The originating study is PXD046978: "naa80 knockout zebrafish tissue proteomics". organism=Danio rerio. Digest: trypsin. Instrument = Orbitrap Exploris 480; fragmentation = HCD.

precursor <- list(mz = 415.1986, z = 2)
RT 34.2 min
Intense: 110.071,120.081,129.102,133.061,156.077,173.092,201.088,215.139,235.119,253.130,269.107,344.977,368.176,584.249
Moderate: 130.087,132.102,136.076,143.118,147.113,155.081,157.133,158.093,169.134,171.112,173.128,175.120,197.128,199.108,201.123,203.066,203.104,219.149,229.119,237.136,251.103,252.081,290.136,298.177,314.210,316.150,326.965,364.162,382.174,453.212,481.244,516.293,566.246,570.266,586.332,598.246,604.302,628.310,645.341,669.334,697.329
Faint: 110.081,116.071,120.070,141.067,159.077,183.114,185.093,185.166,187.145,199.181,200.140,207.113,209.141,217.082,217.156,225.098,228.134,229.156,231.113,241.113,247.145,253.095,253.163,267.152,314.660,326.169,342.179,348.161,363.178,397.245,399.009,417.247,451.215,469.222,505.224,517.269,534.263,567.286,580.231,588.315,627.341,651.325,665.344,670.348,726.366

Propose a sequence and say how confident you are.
{"MHVTDLN": "90%"}

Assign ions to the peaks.
110.071: H immonium
133.061: y_1
228.134: y_2-H2O
229.119: y_2-NH3
241.113: a_2
269.107: b_2
316.150: int VTD
368.176: b_3
451.215: b_4-H2O
453.212: int HVTD
469.222: b_4
566.246: b_5-H2O
584.249: b_5
697.329: b_6

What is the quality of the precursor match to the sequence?
m/z calculated: 415.1973. Resulting error: +3.2 ppm.

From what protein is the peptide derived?
Fermitin family homolog 2 (fermt2, F1Q8X5), residues 22 to 28.

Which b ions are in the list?
b2, b3, b4, b5 and b6.

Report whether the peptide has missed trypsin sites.
None present.